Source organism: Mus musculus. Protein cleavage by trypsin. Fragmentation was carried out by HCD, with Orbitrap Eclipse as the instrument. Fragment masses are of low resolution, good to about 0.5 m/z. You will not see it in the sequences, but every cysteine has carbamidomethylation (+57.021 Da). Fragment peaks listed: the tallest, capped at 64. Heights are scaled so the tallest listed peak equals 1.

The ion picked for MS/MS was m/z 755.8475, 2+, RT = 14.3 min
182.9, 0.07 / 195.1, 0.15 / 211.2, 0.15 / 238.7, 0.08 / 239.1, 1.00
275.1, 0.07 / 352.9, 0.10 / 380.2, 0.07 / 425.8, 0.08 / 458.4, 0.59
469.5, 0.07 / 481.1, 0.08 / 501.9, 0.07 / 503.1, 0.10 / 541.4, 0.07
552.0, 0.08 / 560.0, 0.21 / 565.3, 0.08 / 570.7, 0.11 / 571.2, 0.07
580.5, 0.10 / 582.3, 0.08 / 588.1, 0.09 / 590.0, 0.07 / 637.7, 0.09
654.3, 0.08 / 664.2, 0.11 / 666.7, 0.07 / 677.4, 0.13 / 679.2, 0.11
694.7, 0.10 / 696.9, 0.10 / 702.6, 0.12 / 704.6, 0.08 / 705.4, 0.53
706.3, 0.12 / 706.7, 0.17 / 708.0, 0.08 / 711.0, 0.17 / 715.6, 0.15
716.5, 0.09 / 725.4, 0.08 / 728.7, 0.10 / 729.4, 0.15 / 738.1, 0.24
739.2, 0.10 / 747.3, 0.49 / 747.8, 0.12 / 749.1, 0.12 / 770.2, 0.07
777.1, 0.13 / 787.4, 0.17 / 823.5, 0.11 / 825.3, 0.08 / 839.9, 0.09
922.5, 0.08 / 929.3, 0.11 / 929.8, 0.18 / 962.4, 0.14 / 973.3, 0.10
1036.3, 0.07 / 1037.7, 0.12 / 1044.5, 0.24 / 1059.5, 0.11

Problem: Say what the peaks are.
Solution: y4 (458.4), y8 (929.3), y9 +D (1044.5), y12²⁺ +HNN (705.4), b2 +TH (239.1), b3 +N (352.9), b5 +ND (582.3), y6-H2O (654.3), b5-NH3 (565.3), b8-H2O (922.5), b9-NH3 (1036.3), a2 (211.2), precursor-H2O²⁺ (747.3)

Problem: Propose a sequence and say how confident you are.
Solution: THNNDEQTLPGER
Certainty: 99%
Other possibilities: none close

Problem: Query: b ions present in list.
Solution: b2, b3 and b5.